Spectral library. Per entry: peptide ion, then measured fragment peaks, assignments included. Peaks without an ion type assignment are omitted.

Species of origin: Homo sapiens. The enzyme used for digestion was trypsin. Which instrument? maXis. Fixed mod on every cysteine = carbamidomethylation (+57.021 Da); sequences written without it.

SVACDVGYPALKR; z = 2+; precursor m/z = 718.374
303.2140 4 y2
584.3920 33 y5
589.8070 7 y10++
625.3290 9 y11++
632.2620 6 b6
804.4640 33 y7
1018.5590 16 y9
1249.6360 15 y11
1435.7310 100 parent
Assignment confidence: 99%